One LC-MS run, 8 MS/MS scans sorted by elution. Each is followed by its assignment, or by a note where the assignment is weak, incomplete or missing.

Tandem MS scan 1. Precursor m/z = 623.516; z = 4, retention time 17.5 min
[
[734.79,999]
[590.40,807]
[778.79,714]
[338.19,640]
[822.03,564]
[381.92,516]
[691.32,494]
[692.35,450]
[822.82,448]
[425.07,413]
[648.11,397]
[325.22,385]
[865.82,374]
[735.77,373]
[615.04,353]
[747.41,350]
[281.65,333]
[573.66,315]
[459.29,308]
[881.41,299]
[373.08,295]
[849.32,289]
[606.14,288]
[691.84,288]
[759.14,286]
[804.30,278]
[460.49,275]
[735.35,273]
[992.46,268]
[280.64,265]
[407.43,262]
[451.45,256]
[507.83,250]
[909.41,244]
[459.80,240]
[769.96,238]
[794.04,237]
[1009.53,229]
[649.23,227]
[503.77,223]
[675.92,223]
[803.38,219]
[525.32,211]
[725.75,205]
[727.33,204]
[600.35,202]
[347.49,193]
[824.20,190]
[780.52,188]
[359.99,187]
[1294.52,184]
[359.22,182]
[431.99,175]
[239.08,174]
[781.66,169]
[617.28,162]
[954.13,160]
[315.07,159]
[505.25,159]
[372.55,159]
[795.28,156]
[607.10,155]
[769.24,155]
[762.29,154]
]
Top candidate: IHGHDDSSSSSSDSDDDKNSASLK (99%)
Intensity explained: 39%; Measured neutral mass: 2490.035 Da
Peak annotations: {"280.64": "b5^2+", "338.19": "b6^2+", "381.92": "b7^2+", "425.07": "b8^2+", "431.99": "y8^2+", "505.25": "y5", "590.40": "y11^2+ or b12-H2O^2+", "648.11": "y12^2+", "691.32": "y13^2+", "734.79": "y14^2+", "747.41": "y7", "762.29": "b7", "778.79": "y15^2+", "822.03": "y16^2+", "849.32": "b8", "865.82": "y17^2+", "1294.52": "y12"}

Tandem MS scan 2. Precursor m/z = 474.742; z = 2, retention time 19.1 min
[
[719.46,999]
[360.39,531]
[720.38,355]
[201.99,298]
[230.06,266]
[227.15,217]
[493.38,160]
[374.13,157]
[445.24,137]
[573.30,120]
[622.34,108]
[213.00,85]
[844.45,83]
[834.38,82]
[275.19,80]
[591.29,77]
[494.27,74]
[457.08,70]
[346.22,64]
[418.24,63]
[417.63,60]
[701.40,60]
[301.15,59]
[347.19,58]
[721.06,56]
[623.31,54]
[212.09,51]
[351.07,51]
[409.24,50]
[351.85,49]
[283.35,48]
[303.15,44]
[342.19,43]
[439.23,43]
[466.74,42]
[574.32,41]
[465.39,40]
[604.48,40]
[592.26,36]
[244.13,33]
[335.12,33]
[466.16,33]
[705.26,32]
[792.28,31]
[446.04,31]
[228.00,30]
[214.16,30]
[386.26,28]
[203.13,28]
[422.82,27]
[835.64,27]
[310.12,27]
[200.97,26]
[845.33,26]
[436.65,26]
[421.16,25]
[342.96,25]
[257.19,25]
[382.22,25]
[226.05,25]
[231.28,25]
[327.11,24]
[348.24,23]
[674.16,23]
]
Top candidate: NDPEFAKK (95%)
Intensity explained: 59%; Measured neutral mass: 947.469 Da
Peak annotations: {"201.99": "a2", "212.09": "b2-H2O", "213.00": "b2-NH3", "230.06": "b2", "257.19": "y2-H2O", "275.19": "y2", "310.12": "b3-NH3", "327.11": "b3", "346.22": "y3", "360.39": "y6^2+", "439.23": "b4-NH3", "493.38": "y4", "622.34": "y5", "623.31": "y5 isotope", "701.40": "y6-H2O", "719.46": "y6", "720.38": "y6 isotope", "834.38": "y7"}

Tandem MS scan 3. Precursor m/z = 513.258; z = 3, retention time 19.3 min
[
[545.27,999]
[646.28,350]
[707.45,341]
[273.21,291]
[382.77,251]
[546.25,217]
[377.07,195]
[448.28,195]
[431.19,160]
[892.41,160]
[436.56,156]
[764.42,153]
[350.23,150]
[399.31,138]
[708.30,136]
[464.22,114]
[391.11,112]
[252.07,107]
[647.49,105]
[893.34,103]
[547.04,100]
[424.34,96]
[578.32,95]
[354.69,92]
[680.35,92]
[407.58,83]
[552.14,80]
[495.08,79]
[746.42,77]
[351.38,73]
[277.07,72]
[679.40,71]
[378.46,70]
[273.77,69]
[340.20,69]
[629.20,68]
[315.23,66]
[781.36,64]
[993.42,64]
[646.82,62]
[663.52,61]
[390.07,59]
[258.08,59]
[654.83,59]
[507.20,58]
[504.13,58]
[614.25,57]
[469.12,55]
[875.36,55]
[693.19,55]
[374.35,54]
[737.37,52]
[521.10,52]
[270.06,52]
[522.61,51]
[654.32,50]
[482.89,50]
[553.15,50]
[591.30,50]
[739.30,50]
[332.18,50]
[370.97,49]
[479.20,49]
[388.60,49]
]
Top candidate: VIHNGGEGQTPATEK (99%)
Intensity explained: 57%; Measured neutral mass: 1536.752 Da
Peak annotations: {"273.21": "y5^2+", "332.18": "b3-H2O", "350.23": "b3", "377.07": "y3", "382.77": "b8^2+", "431.19": "y4-NH3", "448.28": "y4", "464.22": "b4", "545.27": "y5", "546.25": "y5 isotope", "578.32": "b6", "646.28": "y6", "663.52": "y13^2+", "707.45": "b7", "708.30": "b7 isotope", "764.42": "b8", "875.36": "b9-NH3", "892.41": "b9", "893.34": "b9 isotope", "993.42": "b10"}

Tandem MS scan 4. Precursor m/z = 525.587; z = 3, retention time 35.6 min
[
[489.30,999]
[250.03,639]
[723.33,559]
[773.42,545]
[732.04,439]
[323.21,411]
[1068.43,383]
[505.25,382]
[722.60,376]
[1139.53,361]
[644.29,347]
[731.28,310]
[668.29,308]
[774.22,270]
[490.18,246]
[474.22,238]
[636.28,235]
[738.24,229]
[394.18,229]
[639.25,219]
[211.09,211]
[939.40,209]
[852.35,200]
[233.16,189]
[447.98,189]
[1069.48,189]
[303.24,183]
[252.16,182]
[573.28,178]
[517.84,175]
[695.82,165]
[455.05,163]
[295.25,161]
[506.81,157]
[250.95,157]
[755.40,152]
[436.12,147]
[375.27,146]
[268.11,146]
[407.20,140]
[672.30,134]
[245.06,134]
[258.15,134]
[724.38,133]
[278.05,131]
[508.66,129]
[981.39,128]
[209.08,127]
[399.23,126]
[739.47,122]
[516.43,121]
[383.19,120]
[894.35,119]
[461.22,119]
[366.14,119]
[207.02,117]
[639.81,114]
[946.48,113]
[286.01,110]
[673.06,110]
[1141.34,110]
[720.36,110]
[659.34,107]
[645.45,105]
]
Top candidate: IAGGHASSGNSFWQR (99%)
Intensity explained: 39%; Measured neutral mass: 1573.739 Da
Peak annotations: {"245.06": "y3^2+ or b6-H2O^2+", "303.24": "y2", "436.12": "b5", "447.98": "y7^2+", "461.22": "b11-H2O^2+", "489.30": "y3", "490.18": "y3 isotope", "636.28": "y4", "639.25": "y11^2+", "695.82": "y13^2+", "723.33": "y5", "724.38": "y5 isotope", "731.28": "y14^2+", "738.24": "b9", "852.35": "b10", "894.35": "y7", "939.40": "b11", "981.39": "y8", "1068.43": "y9", "1069.48": "y9 isotope", "1139.53": "y10"}

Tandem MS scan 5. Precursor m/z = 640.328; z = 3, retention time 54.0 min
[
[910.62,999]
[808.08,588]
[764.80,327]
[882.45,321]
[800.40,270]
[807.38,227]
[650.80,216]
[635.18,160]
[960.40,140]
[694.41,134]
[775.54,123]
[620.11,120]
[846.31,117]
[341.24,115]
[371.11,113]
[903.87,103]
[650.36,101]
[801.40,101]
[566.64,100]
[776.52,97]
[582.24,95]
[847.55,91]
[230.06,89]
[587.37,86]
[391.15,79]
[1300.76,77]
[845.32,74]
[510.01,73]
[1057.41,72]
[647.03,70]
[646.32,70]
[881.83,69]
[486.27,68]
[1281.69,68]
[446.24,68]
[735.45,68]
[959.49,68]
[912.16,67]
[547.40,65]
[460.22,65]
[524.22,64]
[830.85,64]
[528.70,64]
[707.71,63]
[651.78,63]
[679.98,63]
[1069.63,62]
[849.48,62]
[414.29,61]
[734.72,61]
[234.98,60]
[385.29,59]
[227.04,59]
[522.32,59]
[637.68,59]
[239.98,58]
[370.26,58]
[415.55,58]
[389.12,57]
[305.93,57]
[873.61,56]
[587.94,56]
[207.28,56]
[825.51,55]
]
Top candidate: VGYANDPDKLAEVTGLEK (99%)
Intensity explained: 41%; Measured neutral mass: 1917.962 Da
Peak annotations: {"371.11": "y3-H2O", "389.12": "y3", "391.15": "b4", "446.24": "y4", "547.40": "y5", "620.11": "b6", "646.32": "y6", "650.80": "y12^2+", "764.80": "y14^2+", "775.54": "y7", "800.40": "y15^2+", "846.31": "y8", "881.83": "y16^2+", "910.62": "y17^2+", "959.49": "y9", "960.40": "b9", "1069.63": "y10-H2O", "1281.69": "y12-H2O"}

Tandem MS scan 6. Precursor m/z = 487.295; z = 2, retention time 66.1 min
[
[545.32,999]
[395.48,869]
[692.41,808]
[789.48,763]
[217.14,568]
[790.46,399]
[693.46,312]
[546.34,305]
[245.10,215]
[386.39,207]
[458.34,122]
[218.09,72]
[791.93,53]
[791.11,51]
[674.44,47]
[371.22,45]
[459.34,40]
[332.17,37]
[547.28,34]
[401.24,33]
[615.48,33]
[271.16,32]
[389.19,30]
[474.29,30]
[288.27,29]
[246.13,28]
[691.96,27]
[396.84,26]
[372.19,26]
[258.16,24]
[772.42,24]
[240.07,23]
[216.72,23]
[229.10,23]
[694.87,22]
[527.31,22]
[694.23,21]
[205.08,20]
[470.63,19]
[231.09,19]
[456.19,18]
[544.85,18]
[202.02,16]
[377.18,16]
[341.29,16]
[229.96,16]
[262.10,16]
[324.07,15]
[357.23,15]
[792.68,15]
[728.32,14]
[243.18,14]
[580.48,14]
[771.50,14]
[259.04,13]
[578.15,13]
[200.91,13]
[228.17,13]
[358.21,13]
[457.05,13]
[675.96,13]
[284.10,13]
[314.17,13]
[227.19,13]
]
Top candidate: ALPFSGILR (95%)
Intensity explained: 73%; Measured neutral mass: 972.575 Da
Peak annotations: {"271.16": "y2-NH3", "288.27": "y2", "386.39": "y7-H2O^2+", "395.48": "y7^2+", "458.34": "y4", "459.34": "y4 isotope", "527.31": "y5-H2O", "545.32": "y5", "546.34": "y5 isotope", "674.44": "y6-H2O", "692.41": "y6", "693.46": "y6 isotope", "772.42": "y7-NH3", "789.48": "y7", "790.46": "y7 isotope"}

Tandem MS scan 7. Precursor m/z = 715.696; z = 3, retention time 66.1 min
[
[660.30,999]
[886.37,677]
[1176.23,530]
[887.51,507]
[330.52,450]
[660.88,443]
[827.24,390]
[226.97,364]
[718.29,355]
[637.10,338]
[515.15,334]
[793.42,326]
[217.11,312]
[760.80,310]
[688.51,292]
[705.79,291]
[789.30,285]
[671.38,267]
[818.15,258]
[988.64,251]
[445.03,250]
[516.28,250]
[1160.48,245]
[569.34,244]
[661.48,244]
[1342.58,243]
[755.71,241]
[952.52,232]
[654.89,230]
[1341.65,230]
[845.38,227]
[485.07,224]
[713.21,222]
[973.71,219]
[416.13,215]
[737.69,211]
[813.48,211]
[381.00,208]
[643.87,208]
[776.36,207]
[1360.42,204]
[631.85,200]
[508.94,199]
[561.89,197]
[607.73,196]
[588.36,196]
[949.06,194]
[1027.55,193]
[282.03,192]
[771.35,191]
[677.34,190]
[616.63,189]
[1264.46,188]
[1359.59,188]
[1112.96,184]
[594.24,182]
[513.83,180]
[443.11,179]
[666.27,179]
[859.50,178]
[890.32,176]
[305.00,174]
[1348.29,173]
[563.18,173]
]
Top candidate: IVLESPM(ox)PSMGTPEPLFQR (75%) / IVLESPMPSM(ox)GTPEPLFQR (15%)
Positional isomers that this scan does not fully resolve.
Measured neutral mass: 2144.066 Da
Peak annotations (best match): {"330.52": "y5^2+", "563.18": "y4", "588.36": "y10^2+", "631.85": "y11^2+", "660.30": "y5", "671.38": "y12-H2O^2+", "771.35": "y6-H2O", "789.30": "y6", "793.42": "y14-H2O^2+", "886.37": "y7", "1359.59": "y12"}

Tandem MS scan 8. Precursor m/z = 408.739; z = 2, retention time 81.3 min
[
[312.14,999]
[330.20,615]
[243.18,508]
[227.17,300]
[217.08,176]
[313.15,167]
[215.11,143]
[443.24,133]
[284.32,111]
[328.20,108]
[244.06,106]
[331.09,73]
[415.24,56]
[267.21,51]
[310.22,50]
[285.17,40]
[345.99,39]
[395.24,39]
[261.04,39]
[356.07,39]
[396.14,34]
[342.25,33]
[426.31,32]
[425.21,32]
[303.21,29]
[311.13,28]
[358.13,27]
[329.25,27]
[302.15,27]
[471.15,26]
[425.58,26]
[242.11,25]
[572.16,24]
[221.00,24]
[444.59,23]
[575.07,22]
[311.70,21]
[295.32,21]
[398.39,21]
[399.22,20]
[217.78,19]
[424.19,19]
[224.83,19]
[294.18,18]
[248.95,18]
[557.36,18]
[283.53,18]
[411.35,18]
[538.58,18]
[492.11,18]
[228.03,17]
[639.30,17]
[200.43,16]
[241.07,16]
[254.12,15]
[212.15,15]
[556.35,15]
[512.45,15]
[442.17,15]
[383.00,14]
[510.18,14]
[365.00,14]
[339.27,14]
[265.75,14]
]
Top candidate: not identified
Measured neutral mass: 815.463 Da

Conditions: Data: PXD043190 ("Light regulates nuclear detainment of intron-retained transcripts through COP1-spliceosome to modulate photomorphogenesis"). Taxonomy: Arabidopsis thaliana. The sample: genotype: DCS5 overexpression (YFP tag); treatment: immunoprecipitation bait DCS5 (YFP tag). The peptides come from proteins digested with trypsin. Fragmentation by HCD; spectra measured on Orbitrap Fusion. Fragments were measured at unit resolution, so match them within 0.5 m/z.